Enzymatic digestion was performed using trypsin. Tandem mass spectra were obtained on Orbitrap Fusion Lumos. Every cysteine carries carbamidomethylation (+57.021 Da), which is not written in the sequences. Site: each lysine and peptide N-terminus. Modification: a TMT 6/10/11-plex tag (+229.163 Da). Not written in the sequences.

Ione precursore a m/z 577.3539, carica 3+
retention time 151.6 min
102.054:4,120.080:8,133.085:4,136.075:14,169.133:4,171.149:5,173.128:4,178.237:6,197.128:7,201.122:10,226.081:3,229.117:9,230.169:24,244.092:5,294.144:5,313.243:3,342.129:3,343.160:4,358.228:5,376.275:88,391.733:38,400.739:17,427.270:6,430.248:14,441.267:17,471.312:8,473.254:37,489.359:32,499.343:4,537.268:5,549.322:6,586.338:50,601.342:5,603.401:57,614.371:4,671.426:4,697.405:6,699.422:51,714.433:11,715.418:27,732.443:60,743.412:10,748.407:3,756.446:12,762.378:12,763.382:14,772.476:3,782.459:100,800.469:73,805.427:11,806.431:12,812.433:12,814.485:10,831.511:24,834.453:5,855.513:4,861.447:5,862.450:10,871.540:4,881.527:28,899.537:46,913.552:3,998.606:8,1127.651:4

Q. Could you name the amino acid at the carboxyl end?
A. Lysine, written K.

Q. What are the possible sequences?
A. QDLLTVVENLK
P(correct): 99%
Close rivals: none in contention

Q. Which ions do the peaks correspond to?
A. 102.054 immonium E, 173.128 int TV-28, 201.122 int TV, 226.081 int EN-18, 229.117 int DL, 230.169 intact tag, 244.092 int EN, 343.160 int VEN, 358.228 b1, 376.275 y1, 473.254 b2, 489.359 y2, 586.338 b3, 603.401 y3, 671.426 a4, 699.422 b4, 714.433 y4-18, 715.418 y4-17, 732.443 y4, 772.476 a5, 782.459 b5-18, 800.469 b5, 814.485 y5-17, 831.511 y5, 871.540 a6, 881.527 b6-18, 899.537 b6, 913.552 y6-17, 998.606 b7, 1127.651 b8

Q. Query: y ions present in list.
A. y1, y2, y3, y4 and y5.

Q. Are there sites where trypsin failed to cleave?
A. Zero missed sites.

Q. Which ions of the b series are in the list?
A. b1, b2, b3, b4, b5, b6, b7 and b8.

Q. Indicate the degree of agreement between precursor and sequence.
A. Error +0.4 ppm vs. calculated m/z 577.3537.